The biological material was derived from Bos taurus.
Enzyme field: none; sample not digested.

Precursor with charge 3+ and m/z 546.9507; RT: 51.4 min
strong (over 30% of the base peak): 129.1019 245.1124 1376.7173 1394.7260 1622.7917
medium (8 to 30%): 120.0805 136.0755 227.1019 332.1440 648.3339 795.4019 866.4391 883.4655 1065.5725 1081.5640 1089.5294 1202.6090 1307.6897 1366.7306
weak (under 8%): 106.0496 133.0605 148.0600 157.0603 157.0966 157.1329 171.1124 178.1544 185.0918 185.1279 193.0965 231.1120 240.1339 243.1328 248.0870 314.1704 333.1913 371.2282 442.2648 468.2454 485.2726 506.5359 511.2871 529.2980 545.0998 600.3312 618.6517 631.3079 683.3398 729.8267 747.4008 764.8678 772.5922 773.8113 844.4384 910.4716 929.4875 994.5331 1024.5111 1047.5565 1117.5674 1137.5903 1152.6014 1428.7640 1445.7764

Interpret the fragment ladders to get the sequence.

The precursor, m/z 546.9507 with charge state 3+, has neutral mass 1637.830 Da.

Starting from water plus a proton (19.018), the y series reads from the C-terminus:
y1 148.0600: +129.0422 = E
y2 245.1124: +97.0524 = P
y3 332.1440: +87.0316 = S
y(n) 844.4384: +512.2944 = an open gap
Last y -> MH+ (whole peptide): 794.40 = an open gap

b series, read from the N-terminus, starting from a proton (1.007):
b(n) 371.2282: +370.2209 = an open gap
b(n) 485.2726: +114.0444 = N
b(n) 648.3339: +163.0613 = Y
b(n) 795.4019: +147.0680 = F
b(n) 866.4391: +71.0372 = A
b(n) 994.5331: +128.0940 = K
b(n) 1065.5725: +71.0394 = A
b(n) 1307.6897: +242.1172 = a gap (could be E + L/I, or N + Q, in either order)
b(n) 1394.7260: +87.0363 = S
The whole peptide (MH+ - H2O) lies 226.10 above the last b ion, matching a gap (could be E + P, in either order)

So far the sequence reads <370.2209>NYFAKA<242.1172>SPE, with masses in place of the unread parts.

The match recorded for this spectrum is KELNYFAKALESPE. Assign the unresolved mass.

370.2209 Da is KEL, whose residues add up to 370.222.
242.1172 Da is LE, whose residues add up to 242.127.
Peptide mass: 1637.830 Da (calculated).

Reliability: secure
Labelled peaks: y1+ at 148.0600; y2+ at 245.1124; y3+ at 332.1440; y8+ at 844.4384; b3+ at 371.2282; b4+ at 485.2726; b5+ at 648.3339; b6+ at 795.4019; b7+ at 866.4391; b8+ at 994.5331; b9+ at 1065.5725; b11+ at 1307.6897; b12+ at 1394.7260; y2-H2O+ at 227.1019; b2-H2O+ at 240.1339; b4-NH3+ at 468.2454; b5-NH3+ at 631.3079; b9-H2O+ at 1047.5565; b12-H2O+ at 1376.7173; a12+ at 1366.7306; internal-SP-CO at 157.0966; internal-AL-CO at 157.1329; internal-SP at 185.0918; internal-AL at 185.1279; internal-EL at 243.1328; internal-ALE at 314.1704; internal-KALE at 442.2648; imm F at 120.0805; imm Y at 136.0755